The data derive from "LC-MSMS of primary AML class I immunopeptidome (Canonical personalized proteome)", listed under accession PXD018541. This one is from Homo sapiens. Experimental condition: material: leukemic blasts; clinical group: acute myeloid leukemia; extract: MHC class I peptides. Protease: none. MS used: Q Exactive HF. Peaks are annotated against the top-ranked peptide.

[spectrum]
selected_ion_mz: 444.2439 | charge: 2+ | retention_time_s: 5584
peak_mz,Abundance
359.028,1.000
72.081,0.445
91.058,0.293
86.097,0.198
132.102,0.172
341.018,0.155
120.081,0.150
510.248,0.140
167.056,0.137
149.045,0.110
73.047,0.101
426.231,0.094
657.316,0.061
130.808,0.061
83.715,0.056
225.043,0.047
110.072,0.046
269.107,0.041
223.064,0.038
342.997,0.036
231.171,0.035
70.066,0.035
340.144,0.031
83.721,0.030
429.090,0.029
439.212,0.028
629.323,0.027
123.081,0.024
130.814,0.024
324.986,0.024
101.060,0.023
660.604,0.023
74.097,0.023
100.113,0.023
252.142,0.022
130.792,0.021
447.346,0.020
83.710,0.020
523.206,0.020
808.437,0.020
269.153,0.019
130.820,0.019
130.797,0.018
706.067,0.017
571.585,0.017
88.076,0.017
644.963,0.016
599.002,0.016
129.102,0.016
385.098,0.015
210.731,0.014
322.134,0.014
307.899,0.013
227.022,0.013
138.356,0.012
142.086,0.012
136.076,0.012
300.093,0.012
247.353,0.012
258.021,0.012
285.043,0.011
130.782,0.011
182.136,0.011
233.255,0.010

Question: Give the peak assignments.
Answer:
72.081 → imm V
86.097 → imm L/I
110.072 → imm H
120.081 → imm F
132.102 → y1
231.171 → y2
269.107 → b2
322.134 → b3-H2O
340.144 → b3
439.212 → b4
510.248 → b5
629.323 → a6
657.316 → b6

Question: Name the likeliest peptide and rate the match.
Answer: HMAVAFVL
Posterior probability: 99%

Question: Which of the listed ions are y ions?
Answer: y1 and y2.

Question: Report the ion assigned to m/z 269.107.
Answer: m/z 269.107 is labelled b2, which refers to the first 2 residues (HM), charge 1+.

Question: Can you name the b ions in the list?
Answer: b2, b3, b4, b5 and b6.

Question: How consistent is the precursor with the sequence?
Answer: Since the calculated m/z is 444.2440, the error works out to -0.3 ppm.